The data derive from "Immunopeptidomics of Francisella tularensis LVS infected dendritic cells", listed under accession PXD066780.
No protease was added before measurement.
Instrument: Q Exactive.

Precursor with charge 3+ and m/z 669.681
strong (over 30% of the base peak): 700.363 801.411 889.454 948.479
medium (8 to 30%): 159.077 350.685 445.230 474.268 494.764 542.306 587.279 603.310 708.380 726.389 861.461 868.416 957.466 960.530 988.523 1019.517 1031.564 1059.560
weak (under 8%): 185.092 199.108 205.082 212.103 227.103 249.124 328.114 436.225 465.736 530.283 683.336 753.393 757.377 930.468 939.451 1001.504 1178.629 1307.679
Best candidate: GNRITPSYVAFTPEGERL
Reliability: high, 99%
Modifications: none
Formula: C89H139N25O28
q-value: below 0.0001
Species: Mus musculus
Order not fixed by the main ion series: G1-T5, P6-S7, G15-L18
Matched peaks:
- internal PS, 185.092
- internal TP, 199.108
- internal PE, 227.103
- internal FT, 249.124
- y6 2+, 350.685
- b8-H2O 2+, 436.225
- b8 2+, 445.230
- y8-H2O 2+, 465.736
- y4, 474.268
- b9 2+, 494.764
- b10 2+, 530.283
- b5, 542.306
- y5, 603.310
- y6-NH3, 683.336
- y6, 700.363
- b7-H2O, 708.380
- b7, 726.389
- y7, 801.411
- a8, 861.461
- b8, 889.454
- y8-H2O, 930.468
- y8, 948.479
- a9, 960.530
- b9, 988.523
- y9-H2O, 1001.504
- y9, 1019.517
- a10, 1031.564
- b10, 1059.560
- b12, 1307.679